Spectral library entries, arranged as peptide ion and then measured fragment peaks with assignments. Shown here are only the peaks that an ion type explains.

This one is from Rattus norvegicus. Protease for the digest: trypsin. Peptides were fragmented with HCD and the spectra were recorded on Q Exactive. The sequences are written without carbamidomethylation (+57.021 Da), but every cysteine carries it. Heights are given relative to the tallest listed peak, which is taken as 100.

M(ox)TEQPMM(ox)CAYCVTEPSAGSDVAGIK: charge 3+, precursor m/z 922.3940
147.112 : 4 (y1+)
173.129 : 4 (int(VT-CO))
185.093 : 6 (b2-CH4SO+)
201.124 : 3 (int(VT))
232.112 : 6 (int(CV-CO))
249.090 : 13 (b2+)
260.106 : 3 (int(CV))
317.219 : 5 (y3+)
324.103 : 3 (int(YC))
376.136 : 4 (int(PMM(ox)))
378.134 : 5 (b3+)
388.254 : 5 (y4+)
487.324 : 7 (y5+)
488.184 : 6 (b4-H2O+)
501.269 : 6 (y11++)
506.192 : 17 (b4+)
515.207 : 4 (int(PSAGSD))
536.164 : 5 (int(PMM(ox)C))
602.347 : 4 (y6+)
607.203 : 5 (int(PMM(ox)CA))
734.288 : 5 (b6+)
746.399 : 14 (y8+)
770.266 : 7 (int(PMM(ox)CAY))
817.444 : 7 (y9+)
881.320 : 10 (b7+)
904.471 : 13 (y10+)
983.509 : 4 (y11-H2O+)
984.512 : 4 (y11-NH3+)
1001.523 : 100 (y11+)
1041.349 : 4 (b8+)
1112.374 : 18 (b9+)
1130.571 : 11 (y12+)
1231.624 : 22 (y13+)
1275.452 : 11 (b10+)
1330.687 : 4 (y14+)
1490.701 : 4 (y15+)
Match probability: 90%
Could also be: M(ox)TEQPM(ox)MCAYCVTEPSAGSDVAGIK, probability 10%

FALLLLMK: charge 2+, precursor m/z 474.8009
147.112 : 18 (y1+)
185.129 : 6 (int(AL))
191.118 : 100 (a2+)
199.181 : 22 (int(LL-CO))
219.113 : 55 (b2+)
227.175 : 36 (int(LL))
278.153 : 36 (y2+)
298.214 : 13 (int(ALL))
332.196 : 8 (b3+)
340.260 : 36 (int(LLL))
391.236 : 27 (y3+)
411.297 : 17 (int(ALLL))
453.344 : 10 (int(LLLL))
471.297 : 8 (int(LLLM))
504.322 : 22 (y4+)
617.404 : 22 (y5+)
730.488 : 46 (y6+)
801.524 : 28 (y7+)
Match probability: 99%

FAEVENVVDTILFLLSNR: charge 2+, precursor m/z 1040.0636
175.120 : 7 (y1+)
183.113 : 5 (int(LS-H2O))
191.118 : 17 (a2+)
201.087 : 8 (int(AE))
201.124 : 5 (int(LS))
211.108 : 3 (int(EV-H2O))
214.119 : 3 (int(NV))
219.113 : 34 (b2+)
229.119 : 9 (int(EV))
244.093 : 4 (int(EN))
289.161 : 4 (y2+)
300.155 : 6 (int(AEV))
320.161 : 3 (a3+)
325.150 : 3 (int(VEN-H2O))
343.162 : 11 (int(VEN))
348.155 : 45 (b3+)
376.194 : 24 (y3+)
419.228 : 6 (a4+)
429.200 : 5 (int(AEVE))
447.224 : 12 (b4+)
472.204 : 3 (int(EVEN))
489.279 : 20 (y4+)
576.264 : 6 (b5+)
602.362 : 18 (y5+)
673.282 : 12 (b6-NH3+)
690.309 : 9 (b6+)
749.431 : 22 (y6+)
761.381 : 4 (a7+)
772.351 : 8 (b7-NH3+)
789.381 : 16 (b7+)
862.518 : 26 (y7+)
871.419 : 3 (b8-NH3+)
975.604 : 9 (y8+)
1076.644 : 23 (y9+)
1191.671 : 49 (y10+)
1273.729 : 4 (y11-NH3+)
1290.739 : 100 (y11+)
1389.806 : 18 (y12+)
1486.817 : 3 (y13-NH3+)
1503.851 : 31 (y13+)
1615.866 : 5 (y14-NH3+)
1632.899 : 31 (y14+)
1731.959 : 7 (y15+)
Match probability: 99%